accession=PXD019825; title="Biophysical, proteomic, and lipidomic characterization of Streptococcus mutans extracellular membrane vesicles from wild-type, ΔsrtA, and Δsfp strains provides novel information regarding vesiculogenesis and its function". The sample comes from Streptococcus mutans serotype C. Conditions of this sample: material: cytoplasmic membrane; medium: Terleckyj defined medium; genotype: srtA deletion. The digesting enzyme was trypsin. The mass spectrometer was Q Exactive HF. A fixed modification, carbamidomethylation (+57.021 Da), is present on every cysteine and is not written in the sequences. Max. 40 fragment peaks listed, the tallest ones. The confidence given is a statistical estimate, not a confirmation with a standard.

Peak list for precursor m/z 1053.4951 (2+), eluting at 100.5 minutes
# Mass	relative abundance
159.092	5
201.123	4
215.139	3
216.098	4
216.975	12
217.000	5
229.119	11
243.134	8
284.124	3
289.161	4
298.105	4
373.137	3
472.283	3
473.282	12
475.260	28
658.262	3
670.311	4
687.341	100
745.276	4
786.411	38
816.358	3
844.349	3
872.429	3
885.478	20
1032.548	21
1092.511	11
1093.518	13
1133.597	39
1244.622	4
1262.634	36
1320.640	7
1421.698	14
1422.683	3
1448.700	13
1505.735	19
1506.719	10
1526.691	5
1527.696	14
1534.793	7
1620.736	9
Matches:
* VEADAN(+0.98)GWETFVVPDSVGGR 0.95
Mods: deamidation on N6; Calculated monoisotopic mass: 2104.9702 Da; Precursor mass error: +2.6 ppm; Matched intensity: 71%; Bonds covered: 12 of 19; Protein match: Glucose-6-phosphate isomerase (pgi, Q9X670); Species: Streptococcus mutans; Observed mass: 2104.976 Da
Fragment ions: 159.09 W immonium, 201.12 a2, 229.12 b2, 289.16 y3, 373.14 int. ADAN(+0.98), 475.26 y5, 658.26 b7, 670.31 y7-NH3, 687.34 y7, 786.41 y8, 844.35 b8, 885.48 y9, 1032.55 y10, 1133.60 y11, 1244.62 y12-H2O, 1262.63 y12, 1448.70 y13, 1505.74 y14, 1620.74 y15